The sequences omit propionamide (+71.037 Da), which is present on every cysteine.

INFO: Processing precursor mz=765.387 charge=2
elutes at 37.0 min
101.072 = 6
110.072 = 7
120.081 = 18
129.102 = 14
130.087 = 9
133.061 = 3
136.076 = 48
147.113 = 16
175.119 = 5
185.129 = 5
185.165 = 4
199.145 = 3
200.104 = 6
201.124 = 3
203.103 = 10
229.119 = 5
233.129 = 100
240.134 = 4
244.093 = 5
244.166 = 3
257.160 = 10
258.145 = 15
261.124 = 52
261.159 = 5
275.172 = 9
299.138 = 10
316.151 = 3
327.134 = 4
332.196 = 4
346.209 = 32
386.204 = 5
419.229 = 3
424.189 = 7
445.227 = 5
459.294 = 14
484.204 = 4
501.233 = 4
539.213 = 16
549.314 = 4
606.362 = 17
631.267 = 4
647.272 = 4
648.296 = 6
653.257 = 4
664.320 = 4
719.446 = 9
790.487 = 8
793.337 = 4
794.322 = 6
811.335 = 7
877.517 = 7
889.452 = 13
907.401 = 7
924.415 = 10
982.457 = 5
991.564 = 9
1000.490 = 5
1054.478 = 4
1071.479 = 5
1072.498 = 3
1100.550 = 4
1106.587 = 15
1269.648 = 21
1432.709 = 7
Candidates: {"PYYDNSALFIAQK": "99%"}
Modifications: none | Formula: C72H104N16O21 | Calculated mass: 1528.7562 Da | Cleavages seen: 12 of 12 | Measured neutral mass: 1528.759 Da | Order not fixed by the main ion series: none
Peak identities:
101.072 = 6 <immonium Q>
110.072 = 7 <unknown>
120.081 = 18 <immonium F>
129.102 = 14 <y1-H2O+>
130.087 = 9 <y1-NH3+>
133.061 = 3 <unknown>
136.076 = 48 <immonium Y>
147.113 = 16 <y1+>
175.119 = 5 <unknown>
185.129 = 5 <int(AL)>
185.165 = 4 <unknown>
199.145 = 3 <unknown>
200.104 = 6 <int(AQ)>
201.124 = 3 <unknown>
203.103 = 10 <unknown>
229.119 = 5 <unknown>
233.129 = 100 <a2+>
240.134 = 4 <unknown>
244.093 = 5 <unknown>
244.166 = 3 <unknown>
257.160 = 10 <y2-H2O+>
258.145 = 15 <y2-NH3+>
261.124 = 52 <b2+>
261.159 = 5 <int(LF)>
275.172 = 9 <y2+>
299.138 = 10 <int(YY-CO)>
316.151 = 3 <unknown>
327.134 = 4 <int(YY)>
332.196 = 4 <int(ALF)>
346.209 = 32 <y3+>
386.204 = 5 <int(NSAL)>
419.229 = 3 <int(SALF)>
424.189 = 7 <b3+>
445.227 = 5 <unknown>
459.294 = 14 <y4+>
484.204 = 4 <unknown>
501.233 = 4 <unknown>
539.213 = 16 <b4+>
549.314 = 4 <unknown>
606.362 = 17 <y5+>
631.267 = 4 <unknown>
647.272 = 4 <unknown>
648.296 = 6 <unknown>
653.257 = 4 <b5+>
664.320 = 4 <unknown>
719.446 = 9 <y6+>
790.487 = 8 <y7+>
793.337 = 4 <unknown>
794.322 = 6 <unknown>
811.335 = 7 <unknown>
877.517 = 7 <y8+>
889.452 = 13 <unknown>
907.401 = 7 <unknown>
924.415 = 10 <b8+>
982.457 = 5 <unknown>
991.564 = 9 <y9+>
1000.490 = 5 <unknown>
1054.478 = 4 <unknown>
1071.479 = 5 <b9+>
1072.498 = 3 <unknown>
1100.550 = 4 <unknown>
1106.587 = 15 <y10+>
1269.648 = 21 <y11+>
1432.709 = 7 <y12+>

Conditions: Protein digestion was performed with trypsin. Which instrument? Q Exactive.